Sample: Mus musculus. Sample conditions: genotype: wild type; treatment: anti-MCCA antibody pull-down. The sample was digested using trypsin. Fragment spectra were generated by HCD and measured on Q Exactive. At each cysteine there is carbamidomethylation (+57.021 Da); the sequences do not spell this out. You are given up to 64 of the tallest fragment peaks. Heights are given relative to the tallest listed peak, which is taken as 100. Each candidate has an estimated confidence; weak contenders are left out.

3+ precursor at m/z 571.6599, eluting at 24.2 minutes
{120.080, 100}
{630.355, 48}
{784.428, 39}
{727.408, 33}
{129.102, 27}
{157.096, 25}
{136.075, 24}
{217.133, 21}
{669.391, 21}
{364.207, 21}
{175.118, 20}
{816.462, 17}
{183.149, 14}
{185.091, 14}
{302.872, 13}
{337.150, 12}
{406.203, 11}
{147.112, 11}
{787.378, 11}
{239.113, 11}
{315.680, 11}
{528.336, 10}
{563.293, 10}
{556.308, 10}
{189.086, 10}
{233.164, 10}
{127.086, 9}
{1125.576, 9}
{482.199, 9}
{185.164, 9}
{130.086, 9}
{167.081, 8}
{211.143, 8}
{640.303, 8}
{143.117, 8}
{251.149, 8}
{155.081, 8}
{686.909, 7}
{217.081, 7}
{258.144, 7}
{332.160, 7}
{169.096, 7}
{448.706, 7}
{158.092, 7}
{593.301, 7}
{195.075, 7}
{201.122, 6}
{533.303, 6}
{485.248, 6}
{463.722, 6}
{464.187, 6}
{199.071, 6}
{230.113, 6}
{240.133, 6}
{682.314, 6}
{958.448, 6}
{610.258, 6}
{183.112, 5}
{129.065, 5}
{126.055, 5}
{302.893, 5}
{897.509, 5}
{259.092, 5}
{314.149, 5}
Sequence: KQEGIIFIGPPSSAIR
Probability correct: 99%
Mods: none
Molecular formula: C78H129N21O22
Theoretical neutral mass: 1711.9621 Da
Backbone bonds with an ion: 8 of 15
Source protein: Methylcrotonoyl-CoA carboxylase subunit alpha, mitochondrial (Mccc1, Q99MR8)
Residues: 139-154
Precursor neutral mass: 1711.958 Da
Peptide ends: one end was not made by the enzyme
Order not fixed by the main ion series: K1-I5, S12-I15
Peak labels: 120.08 b2-H2O^2, 630.36 y6, 784.43 y8, 727.41 y7, 669.39 b6, 364.21 y7^2, 175.12 y1, 816.46 b7, 185.09 b3-NH3^2, 315.68 y6^2, 556.31 b5, 127.09 int(GP-CO), 155.08 int(GP), 158.09 y1-NH3, 533.30 y5, 240.13 b2-NH3, 897.51 y9